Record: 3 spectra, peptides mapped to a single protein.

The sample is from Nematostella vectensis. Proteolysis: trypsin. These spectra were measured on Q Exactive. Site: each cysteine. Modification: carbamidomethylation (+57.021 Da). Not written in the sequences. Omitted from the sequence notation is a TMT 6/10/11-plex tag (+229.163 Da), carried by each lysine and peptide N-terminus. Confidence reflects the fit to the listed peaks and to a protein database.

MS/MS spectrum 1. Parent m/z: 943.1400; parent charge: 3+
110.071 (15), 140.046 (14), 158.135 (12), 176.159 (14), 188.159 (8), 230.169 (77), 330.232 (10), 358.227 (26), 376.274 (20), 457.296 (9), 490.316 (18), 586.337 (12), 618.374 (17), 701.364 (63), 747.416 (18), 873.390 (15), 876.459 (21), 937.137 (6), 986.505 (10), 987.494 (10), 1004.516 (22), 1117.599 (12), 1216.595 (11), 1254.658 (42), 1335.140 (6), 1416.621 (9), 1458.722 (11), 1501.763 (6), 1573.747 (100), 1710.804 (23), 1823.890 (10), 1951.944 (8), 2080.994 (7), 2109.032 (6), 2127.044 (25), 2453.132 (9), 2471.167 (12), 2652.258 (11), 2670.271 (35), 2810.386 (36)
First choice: QVEDERTELEDHLQEEQNK (very strong)
Matched peaks:
| m/z | ion |
|---|---|
| 1573.75 | b11 |
| 230.17 | whole tag |
| 701.36 | b4 |
| 1254.66 | y8 |
| 358.23 | b1 |
| 2127.04 | y15 |
| 1710.80 | b12 |
| 1004.52 | y6 |
| 876.46 | y5 |
| 376.27 | y1 |
| 747.42 | y4 |
| 490.32 | y2 |
| 618.37 | y3 |
| 110.07 | imm(H) |
| 586.34 | b3 |
| 1117.60 | y7 |
| 1458.72 | b10 |
| 1216.60 | b8 |
| 330.23 | a1 |
| 986.51 | b6 |
| 987.49 | y6-NH3 |
| 1823.89 | b13 |
| 2453.13 | y18-NH3 |
| 457.30 | b2 |
| 1951.94 | b14 |
| 2080.99 | b15 |
| 2109.03 | y15-H2O |
| 937.14 | p-H2O³⁺ |

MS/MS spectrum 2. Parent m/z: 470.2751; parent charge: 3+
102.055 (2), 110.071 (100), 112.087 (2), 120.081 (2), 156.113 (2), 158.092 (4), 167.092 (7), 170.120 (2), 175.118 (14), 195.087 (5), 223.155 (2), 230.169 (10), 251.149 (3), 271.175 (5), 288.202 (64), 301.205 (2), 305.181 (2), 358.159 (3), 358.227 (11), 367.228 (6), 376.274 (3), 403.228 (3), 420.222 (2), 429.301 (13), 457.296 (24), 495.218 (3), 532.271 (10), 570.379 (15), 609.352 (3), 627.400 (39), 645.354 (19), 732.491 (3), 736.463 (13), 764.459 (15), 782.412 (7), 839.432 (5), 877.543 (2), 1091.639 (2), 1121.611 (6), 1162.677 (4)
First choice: AGVLGHLEDLR (very strong)
Matched peaks:
| m/z | ion |
|---|---|
| 110.07 | imm(H) |
| 288.20 | y2 |
| 627.40 | b5 |
| 457.30 | b3 |
| 645.35 | y5 |
| 764.46 | b6 |
| 570.38 | b4 |
| 175.12 | y1 |
| 429.30 | a3 |
| 736.46 | a6 |
| 358.23 | b2 |
| 230.17 | whole tag |
| 532.27 | y4 |
| 782.41 | y6 |
| 167.09 | int. GH-CO |
| 1121.61 | b9 |
| 195.09 | int. GH |
| 839.43 | y7 |
| 271.18 | y2-NH3 |
| 158.09 | y1-NH3 |
| 403.23 | y3 |
| 358.16 | int. LED |
| 495.22 | int. HLED |
| 251.15 | int. HL |
| 301.21 | b1 |
| 102.06 | imm(E) |
| 223.16 | int. HL-CO |
| 112.09 | imm(R-NH3) |
| 877.54 | b7 |
| 420.22 | y7²⁺ |

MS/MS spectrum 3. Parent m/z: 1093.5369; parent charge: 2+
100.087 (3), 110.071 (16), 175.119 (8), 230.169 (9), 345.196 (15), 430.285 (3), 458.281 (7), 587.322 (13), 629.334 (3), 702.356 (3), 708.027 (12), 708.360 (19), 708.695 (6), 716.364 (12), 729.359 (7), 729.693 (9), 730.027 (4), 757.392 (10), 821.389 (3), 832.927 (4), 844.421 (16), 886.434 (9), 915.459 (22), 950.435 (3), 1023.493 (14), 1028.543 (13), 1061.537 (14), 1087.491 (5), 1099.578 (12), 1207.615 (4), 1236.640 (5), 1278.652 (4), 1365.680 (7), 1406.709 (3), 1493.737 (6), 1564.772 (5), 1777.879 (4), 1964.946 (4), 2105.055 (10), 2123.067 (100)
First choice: DLEEQALAHEQAVNSM[Oxidation]R (very strong)
Matched peaks:
| m/z | ion |
|---|---|
| 915.46 | b6 |
| 844.42 | b5 |
| 110.07 | imm(H) |
| 345.20 | b1 |
| 1061.54 | p-CH4SO²⁺ |
| 1023.49 | y9-CH4SO |
| 1028.54 | b7 |
| 587.32 | b3 |
| 1099.58 | b8 |
| 716.36 | b4 |
| 757.39 | y7-CH4SO |
| 230.17 | whole tag |
| 886.43 | y8-CH4SO |
| 175.12 | y1 |
| 1365.68 | b10 |
| 458.28 | b2 |
| 1493.74 | b11 |
| 1236.64 | b9 |
| 1564.77 | b12 |
| 1087.49 | y9 |
| 1278.65 | y12-CH4SO |
| 1207.62 | y11-CH4SO |
| 1777.88 | b14 |
| 629.33 | y6-CH4SO |
| 950.44 | y8 |
| 821.39 | y7 |
| 430.29 | a2 |
| 1406.71 | y13-CH4SO |

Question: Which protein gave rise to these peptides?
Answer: Myosin motor domain-containing protein (NEMVEDRAFT_v1g60683, A7RUF8).

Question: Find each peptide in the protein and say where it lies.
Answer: AGVLGHLEDLR (49-59), QVEDERTELEDHLQEEQNK (280-298), DLEEQALAHEQAVNSMR (459-475).

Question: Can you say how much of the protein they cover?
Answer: Out of 513 residues, 47; that is 9%.